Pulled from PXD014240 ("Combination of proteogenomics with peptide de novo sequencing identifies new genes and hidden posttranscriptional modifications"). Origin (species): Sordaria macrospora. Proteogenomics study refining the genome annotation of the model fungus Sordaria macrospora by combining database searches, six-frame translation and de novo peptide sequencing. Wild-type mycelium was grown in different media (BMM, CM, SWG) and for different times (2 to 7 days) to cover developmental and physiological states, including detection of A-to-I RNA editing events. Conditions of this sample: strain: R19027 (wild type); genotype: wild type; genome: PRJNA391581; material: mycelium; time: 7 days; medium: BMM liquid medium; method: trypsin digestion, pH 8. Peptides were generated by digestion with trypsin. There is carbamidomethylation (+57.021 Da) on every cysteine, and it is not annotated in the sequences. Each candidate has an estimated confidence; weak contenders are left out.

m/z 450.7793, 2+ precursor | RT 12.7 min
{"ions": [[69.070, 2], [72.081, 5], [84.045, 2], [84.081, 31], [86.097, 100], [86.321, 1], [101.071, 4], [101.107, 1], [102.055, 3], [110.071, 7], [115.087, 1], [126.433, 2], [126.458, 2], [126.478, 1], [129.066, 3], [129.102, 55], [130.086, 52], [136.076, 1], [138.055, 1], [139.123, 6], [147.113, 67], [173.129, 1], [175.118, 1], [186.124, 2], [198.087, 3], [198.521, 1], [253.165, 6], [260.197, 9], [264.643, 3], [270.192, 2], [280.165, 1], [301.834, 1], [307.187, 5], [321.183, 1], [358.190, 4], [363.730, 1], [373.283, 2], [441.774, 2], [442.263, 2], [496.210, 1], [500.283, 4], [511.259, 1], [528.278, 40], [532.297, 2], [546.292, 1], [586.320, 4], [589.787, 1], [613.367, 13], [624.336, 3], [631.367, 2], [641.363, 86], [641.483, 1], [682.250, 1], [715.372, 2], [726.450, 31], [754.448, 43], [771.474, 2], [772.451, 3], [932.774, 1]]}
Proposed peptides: {"LREELIK": "75%"}
Observed mass: 899.544 Da
Peak annotations: 84.045 immonium E-H2O, 84.081 immonium K-NH3, 86.097 immonium L/I, 101.107 immonium K, 102.055 immonium E, 129.102 y_1-H2O, 130.086 y_1-NH3, 147.113 y_1, 253.165 b_2-NH3, 260.197 y_2, 264.643 b_4^2+, 270.192 b_2, 321.183 b_5^2+, 373.283 y_3, 441.774 precursor-H2O^2+, 442.263 precursor-NH3^2+, 500.283 a_4, 528.278 b_4, 613.367 a_5, 624.336 b_5-NH3, 631.367 y_5, 641.363 b_5, 726.450 a_6, 754.448 b_6